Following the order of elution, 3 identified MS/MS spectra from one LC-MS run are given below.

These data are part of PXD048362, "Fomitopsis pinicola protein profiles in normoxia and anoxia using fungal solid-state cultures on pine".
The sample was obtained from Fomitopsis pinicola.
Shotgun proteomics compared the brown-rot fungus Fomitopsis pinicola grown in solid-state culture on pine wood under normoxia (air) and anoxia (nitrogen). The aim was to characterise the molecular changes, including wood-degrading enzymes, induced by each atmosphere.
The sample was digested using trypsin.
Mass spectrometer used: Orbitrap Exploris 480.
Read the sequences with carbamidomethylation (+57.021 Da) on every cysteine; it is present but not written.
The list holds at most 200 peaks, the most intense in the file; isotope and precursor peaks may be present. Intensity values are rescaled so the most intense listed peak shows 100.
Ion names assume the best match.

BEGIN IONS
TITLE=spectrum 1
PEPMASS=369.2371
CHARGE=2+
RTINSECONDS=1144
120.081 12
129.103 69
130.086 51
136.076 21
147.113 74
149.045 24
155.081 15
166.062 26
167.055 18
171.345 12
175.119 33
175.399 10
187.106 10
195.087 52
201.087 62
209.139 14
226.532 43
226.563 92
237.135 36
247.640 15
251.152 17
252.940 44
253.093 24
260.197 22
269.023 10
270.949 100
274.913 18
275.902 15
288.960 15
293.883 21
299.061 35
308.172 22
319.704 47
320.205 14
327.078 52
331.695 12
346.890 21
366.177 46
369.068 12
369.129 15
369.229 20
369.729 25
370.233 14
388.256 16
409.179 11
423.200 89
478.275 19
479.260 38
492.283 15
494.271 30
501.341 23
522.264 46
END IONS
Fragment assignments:
mz,ion
147.113,y1+
260.197,y2+
388.256,y4+
501.341,y5+
319.704,y6++
237.135,b2+
478.275,b5+
129.103,y1-H2O+
130.086,y1-NH3+
209.139,a2+
308.172,int(HLG)
320.205,y6++ 13C
Top hit: VHLGALK
Est. probability: 95%
Modifications: none
Bond coverage: 5 of 6
Precursor neutral mass: 736.460 Da
Order not shown by the fragments: G4-A5

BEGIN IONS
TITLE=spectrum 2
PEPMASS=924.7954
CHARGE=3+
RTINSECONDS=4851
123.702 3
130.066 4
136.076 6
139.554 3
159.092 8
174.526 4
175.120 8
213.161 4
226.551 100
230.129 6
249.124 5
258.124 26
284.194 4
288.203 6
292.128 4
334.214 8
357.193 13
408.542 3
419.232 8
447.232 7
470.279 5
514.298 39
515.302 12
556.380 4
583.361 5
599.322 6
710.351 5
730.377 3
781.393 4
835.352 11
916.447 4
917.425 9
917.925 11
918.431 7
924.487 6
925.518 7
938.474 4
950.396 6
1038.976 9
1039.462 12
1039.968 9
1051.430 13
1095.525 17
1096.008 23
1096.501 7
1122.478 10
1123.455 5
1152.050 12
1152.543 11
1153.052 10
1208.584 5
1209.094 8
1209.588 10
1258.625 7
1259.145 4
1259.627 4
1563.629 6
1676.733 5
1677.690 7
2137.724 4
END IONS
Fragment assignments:
mz,ion
175.120,y1+
288.203,y2+
514.298,y4+
730.377,y6+
916.447,y8+
917.425,y16++
1038.976,y18++
1095.525,y19++
1152.050,y20++
1208.584,y21++
258.124,b2+
357.193,b3+
470.279,b4+
583.361,b5+
230.129,a2+
159.092,imm W
515.302,y4+ 13C
917.925,y16++ 13C
918.431,y16++ 13C2
1152.543,y20++ 13C
1153.052,y20++ 13C2
1209.094,y21++ 13C
1209.588,y21++ 13C2
Top hit: WAVLLIQDGNQRDEFAGETDPELR
Est. probability: 90%
Modifications: none
Bond coverage: 11 of 23
Precursor neutral mass: 2771.364 Da
Order not shown by the fragments: W1-A2, Q7-D8, G9-A16, G17-E18, T19-D20, P21-E22

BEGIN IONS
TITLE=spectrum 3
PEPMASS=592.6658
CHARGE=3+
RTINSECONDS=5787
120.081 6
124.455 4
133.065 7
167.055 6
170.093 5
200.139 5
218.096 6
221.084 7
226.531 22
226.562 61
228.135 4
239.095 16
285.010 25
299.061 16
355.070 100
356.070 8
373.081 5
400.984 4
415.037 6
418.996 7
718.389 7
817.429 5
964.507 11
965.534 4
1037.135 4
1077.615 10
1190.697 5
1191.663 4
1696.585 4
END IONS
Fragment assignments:
mz,ion
718.389,y6+
964.507,y8+
1077.615,y9+
1190.697,y10+
218.096,a2+
120.081,imm F
Top hit: NMINILLFVAEQSKR
Est. probability: 90%
Modifications: none
Bond coverage: 4 of 14
Precursor neutral mass: 1774.976 Da
Order not shown by the fragments: N1-I5, F8-V9, A10-R15